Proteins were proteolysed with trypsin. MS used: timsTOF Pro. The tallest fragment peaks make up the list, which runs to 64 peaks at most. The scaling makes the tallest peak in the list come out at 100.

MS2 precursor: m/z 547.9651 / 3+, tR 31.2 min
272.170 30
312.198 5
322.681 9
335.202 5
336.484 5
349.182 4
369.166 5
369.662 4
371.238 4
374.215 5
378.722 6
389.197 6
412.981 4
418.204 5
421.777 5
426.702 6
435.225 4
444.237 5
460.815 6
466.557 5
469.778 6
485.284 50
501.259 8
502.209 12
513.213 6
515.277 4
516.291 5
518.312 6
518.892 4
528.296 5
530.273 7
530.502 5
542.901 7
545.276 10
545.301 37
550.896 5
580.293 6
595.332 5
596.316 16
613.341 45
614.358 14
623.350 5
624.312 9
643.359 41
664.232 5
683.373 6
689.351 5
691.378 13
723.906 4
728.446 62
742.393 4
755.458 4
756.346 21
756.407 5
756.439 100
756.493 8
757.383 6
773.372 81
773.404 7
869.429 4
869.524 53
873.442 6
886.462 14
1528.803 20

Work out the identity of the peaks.
272.170 = y2 +PR, 371.238 = y3 +V, 485.284 = y4 +N, 613.341 = y5 +Q, 773.372 = y6 +C[Carbamidomethyl], 886.462 = y7 +I, 691.378 = y11^2+, 1528.803 = y12 +F, 643.359 = b5, 756.439 = b6 +I, 378.722 = b6^2+, 869.524 = b7 +I, 515.277 = b8^2+ +C[Carbamidomethyl], 596.316 = y5-17, 756.346 = y6-17, 869.429 = y7-17, 435.225 = y7-17^2+, 756.407 = y12-17^2+, 528.296 = b4-18, 728.446 = a6, 502.209 = int C[Carbamidomethyl]QNV, 530.273 = int FREP

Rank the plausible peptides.
IFREPIIC[Carbamidomethyl]QNVPR
P(correct): 99%

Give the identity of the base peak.
The signal at m/z 756.439 corresponds to b6, namely the first 6 residues (IFREPI), charge 1+.

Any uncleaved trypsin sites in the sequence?
Yes: after R3 (1 in all).

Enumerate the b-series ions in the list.
b5, b6, b7 and b8.

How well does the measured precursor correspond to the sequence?
The m/z should be 547.9680 in theory, so the error is -5.2 ppm.